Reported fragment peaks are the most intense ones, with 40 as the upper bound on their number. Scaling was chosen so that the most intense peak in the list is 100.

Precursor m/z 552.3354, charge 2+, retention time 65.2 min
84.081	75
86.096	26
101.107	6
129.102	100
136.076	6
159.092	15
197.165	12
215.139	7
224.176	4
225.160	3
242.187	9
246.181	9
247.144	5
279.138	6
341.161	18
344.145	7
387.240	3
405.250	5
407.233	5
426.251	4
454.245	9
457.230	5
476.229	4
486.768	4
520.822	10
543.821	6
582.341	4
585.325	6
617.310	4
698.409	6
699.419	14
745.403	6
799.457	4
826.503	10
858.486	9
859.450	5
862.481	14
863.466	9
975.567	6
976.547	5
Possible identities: {"KIYPGWLKV": "almost certain, 99%"}
Modifications: none
Calculated mass: 1102.6539 Da
Mass error: +2.1 ppm
Matched intensity: 53%
Protein's organism: Homo sapiens
Neutral mass: 1102.656 Da
Order not shown by the fragments: P4-W6, K8-V9
What each peak is:
m/z 84.081: imm K-NH3
m/z 86.096: imm L/I
m/z 341.161: PGW internal
m/z 159.092: imm W
m/z 699.419: y6
m/z 862.481: y7
m/z 246.181: y2
m/z 454.245: PGWL internal
m/z 242.187: b2
m/z 858.486: b7
m/z 543.821: precursor-NH3++
m/z 975.567: y8
m/z 745.403: b6
m/z 136.076: imm Y
m/z 101.107: a1
m/z 405.250: b3
m/z 224.176: b2-H2O
m/z 582.341: PGWLK internal
m/z 387.240: b3-H2O
m/z 225.160: b2-NH3
Probable second peptide in the scan: KLLDDIKM(ox)L/2 at m/z 552.82, with y2 279.138, y3 407.233, b5 585.325, b6 698.409, b7 826.503

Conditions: Sample: Homo sapiens. The sample: run type: fraction series; strain: SK-N-MC expressing HLA-A*02:01; material: cells; health: Ewing sarcoma; treatment: interferon gamma; dose: 100 IU/mL; time: 24 h; extract: HLA class I peptides (bb7.2 immunoprecipitation); fraction: 7. There was no protease digestion in this experiment. Instrument = Orbitrap Fusion; fragmentation = HCD.